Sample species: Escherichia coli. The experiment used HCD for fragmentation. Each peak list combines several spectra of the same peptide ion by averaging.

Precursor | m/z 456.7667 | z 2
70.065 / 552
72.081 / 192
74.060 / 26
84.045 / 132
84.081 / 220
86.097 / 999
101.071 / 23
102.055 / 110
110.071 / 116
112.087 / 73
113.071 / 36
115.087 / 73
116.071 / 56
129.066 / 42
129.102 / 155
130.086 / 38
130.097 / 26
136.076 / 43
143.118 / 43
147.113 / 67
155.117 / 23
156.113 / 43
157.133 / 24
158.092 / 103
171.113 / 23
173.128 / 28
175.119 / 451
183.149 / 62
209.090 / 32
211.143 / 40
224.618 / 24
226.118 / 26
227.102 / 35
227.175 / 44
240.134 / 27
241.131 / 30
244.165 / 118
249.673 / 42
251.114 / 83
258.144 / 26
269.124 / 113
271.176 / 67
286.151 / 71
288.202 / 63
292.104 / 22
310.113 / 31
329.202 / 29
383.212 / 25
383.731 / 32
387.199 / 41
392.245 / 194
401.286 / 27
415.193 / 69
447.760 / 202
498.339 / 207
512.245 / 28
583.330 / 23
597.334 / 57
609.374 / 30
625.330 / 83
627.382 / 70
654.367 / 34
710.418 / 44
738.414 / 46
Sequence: EREPILR (confidence 99%)
Chemical formula: C39H69N13O12
Calculated mass: 911.5189 Da
Backbone bonds with an ion: 6 of 6
Protein: UPF0294 protein YafD (yafD, P0A8U2)
Taxon: Escherichia coli
Peaks accounted for: P immonium 70.07 | E-H2O immonium 84.05 | L/I immonium 86.10 | a1 102.06 | R-NH3 immonium 112.09 | y1-NH3 158.09 | y1 175.12 | PI-CO internal 183.15 | EP-H2O internal 209.09 | PI internal 211.14 | EP internal 227.10 | IL internal 227.18 | y4²⁺ 249.67 | b2-NH3 269.12 | y2-NH3 271.18 | b2 286.15 | y2 288.20 | y6-NH3²⁺ 383.73 | a3 387.20 | y6²⁺ 392.25 | y3 401.29 | b3 415.19 | parent-H2O²⁺ 447.76 | y4 498.34 | b4 512.25 | a5 597.33 | y5-H2O 609.37 | b5 625.33 | y5 627.38 | a6 710.42 | b6 738.41